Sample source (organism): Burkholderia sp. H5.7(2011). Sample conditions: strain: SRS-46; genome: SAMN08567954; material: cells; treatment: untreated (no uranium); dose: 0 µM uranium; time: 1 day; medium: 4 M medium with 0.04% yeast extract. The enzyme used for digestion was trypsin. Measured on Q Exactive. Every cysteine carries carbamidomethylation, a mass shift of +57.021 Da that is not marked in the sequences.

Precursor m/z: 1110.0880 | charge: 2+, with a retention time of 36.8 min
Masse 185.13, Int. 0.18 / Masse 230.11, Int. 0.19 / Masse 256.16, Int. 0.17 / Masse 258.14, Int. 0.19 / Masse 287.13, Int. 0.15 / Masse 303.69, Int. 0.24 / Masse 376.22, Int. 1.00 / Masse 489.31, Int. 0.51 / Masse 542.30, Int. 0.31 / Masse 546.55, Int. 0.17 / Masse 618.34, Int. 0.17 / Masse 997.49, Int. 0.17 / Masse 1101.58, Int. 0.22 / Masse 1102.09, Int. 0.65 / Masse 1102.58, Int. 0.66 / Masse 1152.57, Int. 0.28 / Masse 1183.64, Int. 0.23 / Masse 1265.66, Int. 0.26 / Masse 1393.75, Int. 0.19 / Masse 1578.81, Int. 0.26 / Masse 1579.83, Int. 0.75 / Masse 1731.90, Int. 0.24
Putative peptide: LAASQAVGEKLNGQSFEITQK
Reliability: fairly high
Elemental formula: C96H159N27O33
Theoretical neutral mass: 2218.1594 Da
Precursor mass error: +0.9 ppm
Intensity explained: 50%
Bonds covered: 7 of 20
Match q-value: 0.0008
From protein: Large ribosomal subunit protein bL9 (rplI, A0A125BZF9)
Neutral mass: 2218.161 Da
Order not fixed by the main ion series: L1-A2, S4-A6, G8-F16, T19-K21
What each peak is:
| m/z | ion |
|---|---|
| 185.13 | b2 |
| 230.11 | internal TQ |
| 256.16 | b3 |
| 258.14 | y2-NH3 |
| 287.13 | internal ASQ |
| 376.22 | y3 |
| 489.31 | y4 |
| 542.30 | b6 |
| 618.34 | y5 |
| 1101.58 | precursor-NH3++ |
| 1578.81 | y14 |
| 1731.90 | y16-NH3 |